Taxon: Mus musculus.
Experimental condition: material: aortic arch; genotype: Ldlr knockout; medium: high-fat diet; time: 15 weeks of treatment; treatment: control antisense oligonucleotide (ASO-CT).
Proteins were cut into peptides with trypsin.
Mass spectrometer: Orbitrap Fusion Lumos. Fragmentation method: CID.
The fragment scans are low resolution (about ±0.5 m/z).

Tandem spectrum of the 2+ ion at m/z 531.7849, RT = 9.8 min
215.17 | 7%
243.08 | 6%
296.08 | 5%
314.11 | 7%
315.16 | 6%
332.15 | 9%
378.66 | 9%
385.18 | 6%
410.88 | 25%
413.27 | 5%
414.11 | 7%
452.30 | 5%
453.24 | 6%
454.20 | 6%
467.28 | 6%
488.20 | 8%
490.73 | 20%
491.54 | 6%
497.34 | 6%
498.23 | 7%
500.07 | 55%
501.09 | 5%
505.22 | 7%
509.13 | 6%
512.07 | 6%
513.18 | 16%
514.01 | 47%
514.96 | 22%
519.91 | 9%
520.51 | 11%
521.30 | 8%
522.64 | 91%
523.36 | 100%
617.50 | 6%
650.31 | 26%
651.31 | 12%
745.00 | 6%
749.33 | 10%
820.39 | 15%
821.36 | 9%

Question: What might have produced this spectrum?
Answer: ELAVEAM[Oxidation]KR (confidence 98%)

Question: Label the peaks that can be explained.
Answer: precursor-H2O++ at 522.64, y5 at 650.31, y7++ at 410.88, y7 at 820.39, y5 isotope at 651.31, y6 at 749.33, y7 isotope at 821.36, a2 at 215.17, b3 at 314.11, b2 at 243.08, y8++ at 467.28, a4 at 385.18, b4 at 413.27, b3-H2O at 296.08

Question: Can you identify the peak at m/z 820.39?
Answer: The peak at m/z 820.39 is y7: the last 7 residues (AVEAMKR), charge 1+.

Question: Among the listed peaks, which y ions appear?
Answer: y5, y6, y7 and y8.